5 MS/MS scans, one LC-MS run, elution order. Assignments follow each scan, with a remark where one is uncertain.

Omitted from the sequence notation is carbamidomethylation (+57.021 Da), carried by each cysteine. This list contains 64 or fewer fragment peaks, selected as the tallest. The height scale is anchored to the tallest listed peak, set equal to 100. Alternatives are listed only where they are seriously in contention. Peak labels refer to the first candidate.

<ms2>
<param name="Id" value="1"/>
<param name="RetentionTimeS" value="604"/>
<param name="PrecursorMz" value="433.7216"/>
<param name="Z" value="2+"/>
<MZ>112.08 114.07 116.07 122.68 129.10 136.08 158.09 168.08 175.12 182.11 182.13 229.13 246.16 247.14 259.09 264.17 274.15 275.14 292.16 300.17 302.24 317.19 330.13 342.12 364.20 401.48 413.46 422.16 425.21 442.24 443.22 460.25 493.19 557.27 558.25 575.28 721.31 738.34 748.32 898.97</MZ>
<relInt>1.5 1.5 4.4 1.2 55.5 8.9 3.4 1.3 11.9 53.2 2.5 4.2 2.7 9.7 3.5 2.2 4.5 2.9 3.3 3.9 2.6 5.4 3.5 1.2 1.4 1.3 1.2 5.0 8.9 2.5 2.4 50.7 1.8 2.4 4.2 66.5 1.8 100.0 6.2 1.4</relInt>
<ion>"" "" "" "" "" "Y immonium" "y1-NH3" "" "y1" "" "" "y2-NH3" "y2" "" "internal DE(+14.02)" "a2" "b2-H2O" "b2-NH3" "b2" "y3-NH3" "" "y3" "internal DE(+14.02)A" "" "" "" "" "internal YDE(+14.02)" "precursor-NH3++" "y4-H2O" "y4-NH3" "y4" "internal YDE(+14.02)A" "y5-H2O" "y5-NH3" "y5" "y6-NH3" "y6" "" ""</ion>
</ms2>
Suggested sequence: KYDE(+14.02)AAR
Probability: 90%
Order taken from the database: none

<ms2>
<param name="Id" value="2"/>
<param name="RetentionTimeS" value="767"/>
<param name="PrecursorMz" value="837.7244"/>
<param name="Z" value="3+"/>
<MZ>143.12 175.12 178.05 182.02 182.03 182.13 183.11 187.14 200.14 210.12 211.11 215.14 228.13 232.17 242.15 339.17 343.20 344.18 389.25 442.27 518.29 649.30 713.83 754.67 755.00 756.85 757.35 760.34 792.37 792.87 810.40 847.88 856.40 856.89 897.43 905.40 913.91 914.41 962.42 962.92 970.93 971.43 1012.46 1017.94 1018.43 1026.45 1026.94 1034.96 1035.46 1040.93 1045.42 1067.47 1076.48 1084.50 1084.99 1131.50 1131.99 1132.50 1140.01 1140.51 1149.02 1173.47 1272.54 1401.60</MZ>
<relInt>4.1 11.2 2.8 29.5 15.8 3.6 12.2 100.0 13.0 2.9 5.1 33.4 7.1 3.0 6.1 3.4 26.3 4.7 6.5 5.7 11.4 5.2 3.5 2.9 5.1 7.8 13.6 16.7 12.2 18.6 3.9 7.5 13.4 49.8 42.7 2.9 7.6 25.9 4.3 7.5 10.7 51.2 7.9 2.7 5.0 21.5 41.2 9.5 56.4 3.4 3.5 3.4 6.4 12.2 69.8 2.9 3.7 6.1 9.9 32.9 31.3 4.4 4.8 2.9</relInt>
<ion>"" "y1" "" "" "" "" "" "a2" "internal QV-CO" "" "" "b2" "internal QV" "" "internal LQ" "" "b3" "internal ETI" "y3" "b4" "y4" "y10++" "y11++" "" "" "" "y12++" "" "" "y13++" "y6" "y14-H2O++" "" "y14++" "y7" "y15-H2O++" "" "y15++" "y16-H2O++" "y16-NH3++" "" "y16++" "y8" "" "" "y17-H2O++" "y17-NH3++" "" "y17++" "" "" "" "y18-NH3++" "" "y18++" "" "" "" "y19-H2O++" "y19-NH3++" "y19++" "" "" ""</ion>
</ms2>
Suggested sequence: TLQVQNDQASQ(+0.98)REDSYEETIR
Probability: 65%
Lower-ranked matches: TLQVQNDQ(+0.98)ASQREDSYEETIR 20%; TLQVQN(+0.98)DQASQREDSYEETIR 10%
These differ only in where the modification sits.

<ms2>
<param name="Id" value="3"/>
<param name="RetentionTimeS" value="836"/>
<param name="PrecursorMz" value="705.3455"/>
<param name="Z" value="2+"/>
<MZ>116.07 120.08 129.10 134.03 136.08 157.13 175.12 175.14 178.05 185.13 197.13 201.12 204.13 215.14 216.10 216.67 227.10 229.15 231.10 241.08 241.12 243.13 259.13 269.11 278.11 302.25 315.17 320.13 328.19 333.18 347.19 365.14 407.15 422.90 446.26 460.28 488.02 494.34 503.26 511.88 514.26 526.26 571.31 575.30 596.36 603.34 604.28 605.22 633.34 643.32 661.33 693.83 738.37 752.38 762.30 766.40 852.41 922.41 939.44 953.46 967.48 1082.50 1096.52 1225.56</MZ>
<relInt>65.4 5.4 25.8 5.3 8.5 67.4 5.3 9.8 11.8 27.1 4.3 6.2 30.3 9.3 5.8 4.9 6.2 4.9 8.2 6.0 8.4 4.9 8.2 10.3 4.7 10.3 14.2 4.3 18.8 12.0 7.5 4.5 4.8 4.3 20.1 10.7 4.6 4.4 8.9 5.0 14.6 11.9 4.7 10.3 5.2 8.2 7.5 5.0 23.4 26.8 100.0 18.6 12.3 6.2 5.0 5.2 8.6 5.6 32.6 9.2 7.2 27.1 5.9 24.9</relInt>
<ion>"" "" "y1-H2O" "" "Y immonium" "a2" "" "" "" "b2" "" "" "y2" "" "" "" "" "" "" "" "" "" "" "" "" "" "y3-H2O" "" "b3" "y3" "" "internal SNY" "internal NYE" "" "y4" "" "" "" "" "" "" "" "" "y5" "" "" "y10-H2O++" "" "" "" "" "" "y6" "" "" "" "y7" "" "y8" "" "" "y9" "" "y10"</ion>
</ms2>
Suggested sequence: ALE(+14.02)E(+14.02)SNYELEGK
Probability: 90%
Order taken from the database: A1-L2, G11-K12

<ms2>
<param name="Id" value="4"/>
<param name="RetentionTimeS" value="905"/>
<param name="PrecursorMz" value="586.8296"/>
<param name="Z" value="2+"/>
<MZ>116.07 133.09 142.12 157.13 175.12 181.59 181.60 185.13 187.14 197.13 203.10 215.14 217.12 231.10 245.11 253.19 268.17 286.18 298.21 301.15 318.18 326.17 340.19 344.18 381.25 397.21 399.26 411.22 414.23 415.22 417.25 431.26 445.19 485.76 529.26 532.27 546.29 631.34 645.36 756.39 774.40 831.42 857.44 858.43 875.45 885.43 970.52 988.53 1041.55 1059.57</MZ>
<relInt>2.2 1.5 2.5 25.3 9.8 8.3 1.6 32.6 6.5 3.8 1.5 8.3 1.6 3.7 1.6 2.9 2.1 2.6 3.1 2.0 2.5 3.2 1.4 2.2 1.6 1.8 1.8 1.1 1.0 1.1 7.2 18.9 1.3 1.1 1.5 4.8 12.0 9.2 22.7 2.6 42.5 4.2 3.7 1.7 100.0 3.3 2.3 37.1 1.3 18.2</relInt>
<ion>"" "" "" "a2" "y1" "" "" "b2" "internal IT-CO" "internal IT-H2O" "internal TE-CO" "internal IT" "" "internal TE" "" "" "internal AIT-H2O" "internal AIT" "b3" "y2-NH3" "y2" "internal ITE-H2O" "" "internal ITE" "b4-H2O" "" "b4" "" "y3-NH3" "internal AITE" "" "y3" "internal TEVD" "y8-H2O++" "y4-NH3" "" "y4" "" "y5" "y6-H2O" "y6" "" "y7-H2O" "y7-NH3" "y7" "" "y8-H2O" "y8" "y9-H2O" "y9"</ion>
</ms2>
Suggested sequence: LAITEVDLE(+14.02)R
Probability: 90%
Order taken from the database: none

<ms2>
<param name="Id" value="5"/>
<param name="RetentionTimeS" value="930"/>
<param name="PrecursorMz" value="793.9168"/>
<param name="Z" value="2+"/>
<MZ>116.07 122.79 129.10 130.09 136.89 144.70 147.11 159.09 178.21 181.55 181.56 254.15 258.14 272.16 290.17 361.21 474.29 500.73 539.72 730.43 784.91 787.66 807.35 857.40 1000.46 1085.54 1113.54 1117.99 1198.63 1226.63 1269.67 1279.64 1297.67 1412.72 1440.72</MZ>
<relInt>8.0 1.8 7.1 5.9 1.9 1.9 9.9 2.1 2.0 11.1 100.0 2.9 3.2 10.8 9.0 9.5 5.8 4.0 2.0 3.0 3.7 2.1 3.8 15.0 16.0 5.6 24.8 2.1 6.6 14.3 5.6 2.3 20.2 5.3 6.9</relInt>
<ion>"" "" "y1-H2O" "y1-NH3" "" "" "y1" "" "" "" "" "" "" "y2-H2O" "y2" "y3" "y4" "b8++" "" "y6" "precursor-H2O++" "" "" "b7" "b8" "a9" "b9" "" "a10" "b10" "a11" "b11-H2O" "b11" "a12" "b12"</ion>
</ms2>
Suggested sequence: EVDRLEDE(+14.02)LLAE(+14.02)K
Probability: 90%
Order taken from the database: E1-D7

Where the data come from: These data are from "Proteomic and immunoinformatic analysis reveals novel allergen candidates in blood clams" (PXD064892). Digestion of the proteins employed trypsin. Instrument for these spectra: Orbitrap Exploris 240.